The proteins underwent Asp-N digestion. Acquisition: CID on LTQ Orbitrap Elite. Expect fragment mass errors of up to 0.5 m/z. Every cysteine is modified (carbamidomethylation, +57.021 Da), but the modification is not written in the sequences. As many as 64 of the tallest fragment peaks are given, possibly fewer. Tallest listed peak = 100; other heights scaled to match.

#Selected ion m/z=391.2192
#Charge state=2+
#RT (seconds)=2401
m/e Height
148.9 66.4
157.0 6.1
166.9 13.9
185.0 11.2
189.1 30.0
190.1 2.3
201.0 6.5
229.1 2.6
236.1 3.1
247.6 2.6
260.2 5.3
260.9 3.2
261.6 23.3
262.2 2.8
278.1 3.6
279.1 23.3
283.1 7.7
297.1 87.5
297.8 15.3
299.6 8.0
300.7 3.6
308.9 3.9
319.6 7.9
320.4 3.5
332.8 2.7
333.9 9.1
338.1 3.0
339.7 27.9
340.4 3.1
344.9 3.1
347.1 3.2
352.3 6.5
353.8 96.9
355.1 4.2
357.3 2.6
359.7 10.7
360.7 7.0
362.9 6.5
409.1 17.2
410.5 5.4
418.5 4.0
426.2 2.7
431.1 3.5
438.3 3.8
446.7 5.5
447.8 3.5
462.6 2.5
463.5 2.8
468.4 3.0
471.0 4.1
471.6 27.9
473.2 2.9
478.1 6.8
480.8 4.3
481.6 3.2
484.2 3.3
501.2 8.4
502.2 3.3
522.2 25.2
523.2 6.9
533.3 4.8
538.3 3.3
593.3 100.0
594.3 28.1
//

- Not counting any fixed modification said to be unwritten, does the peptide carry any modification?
  Negative.

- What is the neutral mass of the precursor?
  It is 780.424 Da, since (m/z − 1.00728) × 2 gives that value.

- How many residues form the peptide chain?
  7 residues in total.

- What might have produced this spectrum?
  DRHIALG
Probability correct: 99%

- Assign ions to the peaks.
  189.1 = y2, 260.2 = y3, 261.6 = b4 2+, 297.1 = b5 2+, 333.9 = y6 2+, 353.8 = b6 2+, 409.1 = b3, 522.2 = b4, 523.2 = b4 isotope, 593.3 = b5, 594.3 = b5 isotope

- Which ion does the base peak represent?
  m/z 593.3, ion b5, the first 5 residues (DRHIA), charge 1+.

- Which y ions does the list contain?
  y2, y3 and y6.

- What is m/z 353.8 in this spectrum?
  The peak at m/z 353.8 is b6 2+: the first 6 residues (DRHIAL), charge 2+.